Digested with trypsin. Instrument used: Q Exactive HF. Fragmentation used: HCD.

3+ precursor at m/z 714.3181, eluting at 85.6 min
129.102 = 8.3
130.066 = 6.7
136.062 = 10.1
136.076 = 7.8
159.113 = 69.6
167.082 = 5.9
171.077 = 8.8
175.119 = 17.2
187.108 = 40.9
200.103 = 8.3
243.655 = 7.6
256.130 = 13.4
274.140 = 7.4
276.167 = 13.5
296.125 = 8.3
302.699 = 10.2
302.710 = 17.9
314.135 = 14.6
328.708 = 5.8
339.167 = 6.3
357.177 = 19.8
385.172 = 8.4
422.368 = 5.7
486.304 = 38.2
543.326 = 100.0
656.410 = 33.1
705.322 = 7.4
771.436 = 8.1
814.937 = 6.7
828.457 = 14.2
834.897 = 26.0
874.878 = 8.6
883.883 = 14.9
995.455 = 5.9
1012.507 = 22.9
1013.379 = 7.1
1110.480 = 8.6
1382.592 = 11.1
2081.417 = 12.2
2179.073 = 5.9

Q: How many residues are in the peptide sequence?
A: 21 residues long.

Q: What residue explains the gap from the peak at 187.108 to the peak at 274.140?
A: The two peaks differ by 87.032; this matches serine (S), residue mass 87.032.

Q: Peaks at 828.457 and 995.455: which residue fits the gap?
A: The separation is 166.998, consistent with serine (S) with phosphorylation at residue mass 166.998.

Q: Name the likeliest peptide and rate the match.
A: SVSTPSEAGSQDS(+79.97)GDLGPLTR
ID confidence: 99%

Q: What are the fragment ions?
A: 159.113 = a2+; 175.119 = y1+; 187.108 = b2+; 243.655 = y4++; 256.130 = b3-H2O+; 274.140 = b3+; 276.167 = y2+; 296.125 = internal PSE-H2O; 314.135 = internal PSE; 328.708 = y6++; 357.177 = b4-H2O+; 385.172 = internal PSEA; 486.304 = y4+; 543.326 = y5+; 656.410 = y6+; 771.436 = y7+; 828.457 = y8+; 834.897 = y17-H3PO4++; 874.878 = y17-H2O++; 883.883 = y17++; 995.455 = y9+; 1012.507 = y10-H3PO4+; 1110.480 = y10+; 1382.592 = y13+

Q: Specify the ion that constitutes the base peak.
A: m/z 543.326 is y5+: the last 5 residues (GPLTR), charge 1+.